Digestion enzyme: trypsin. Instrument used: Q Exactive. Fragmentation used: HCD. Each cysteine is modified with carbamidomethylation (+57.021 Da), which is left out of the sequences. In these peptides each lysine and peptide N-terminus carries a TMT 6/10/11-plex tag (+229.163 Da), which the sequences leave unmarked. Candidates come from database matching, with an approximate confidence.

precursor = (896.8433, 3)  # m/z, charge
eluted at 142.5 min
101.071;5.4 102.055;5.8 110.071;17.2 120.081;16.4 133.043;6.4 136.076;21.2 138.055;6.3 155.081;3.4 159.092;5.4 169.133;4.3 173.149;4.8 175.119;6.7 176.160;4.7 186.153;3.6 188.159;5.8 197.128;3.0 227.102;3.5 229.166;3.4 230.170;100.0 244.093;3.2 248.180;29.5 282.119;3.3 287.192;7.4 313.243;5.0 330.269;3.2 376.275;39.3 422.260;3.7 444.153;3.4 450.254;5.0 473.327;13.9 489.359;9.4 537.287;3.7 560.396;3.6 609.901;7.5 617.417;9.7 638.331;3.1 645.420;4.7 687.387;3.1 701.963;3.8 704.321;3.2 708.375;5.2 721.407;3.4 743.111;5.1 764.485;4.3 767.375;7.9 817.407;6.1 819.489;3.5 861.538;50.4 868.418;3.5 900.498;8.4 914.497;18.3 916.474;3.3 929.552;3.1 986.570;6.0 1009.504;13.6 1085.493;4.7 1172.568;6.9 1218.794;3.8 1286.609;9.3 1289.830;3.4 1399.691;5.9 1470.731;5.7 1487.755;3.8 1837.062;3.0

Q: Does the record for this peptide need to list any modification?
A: No reportable modification.

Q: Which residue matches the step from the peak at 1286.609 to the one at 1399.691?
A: Spacing 113.082 -> leucine or isoleucine (L/I), residue mass 113.084.

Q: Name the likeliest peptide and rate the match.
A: GYSTEEIYNLAKPFGALK
Match confidence: 0.99

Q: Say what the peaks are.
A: Imm-E at 102.055; Imm-F at 120.081; Imm-Y at 136.076; intact tag at 230.170; b1 at 287.192; y1 at 376.275; a2 at 422.260; b2 at 450.254; y2 at 489.359; b3 at 537.287; y3 at 560.396; y7^2 at 609.901; y4 at 617.417; b4 at 638.331; y8^2 at 645.420; y9^2 at 701.963; y5 at 764.485; b5 at 767.375; y6 at 861.538; b12^2 at 914.497; b7 at 1009.504; b8 at 1172.568; y7 at 1218.794; b9 at 1286.609; y8 at 1289.830; b10 at 1399.691; b11 at 1470.731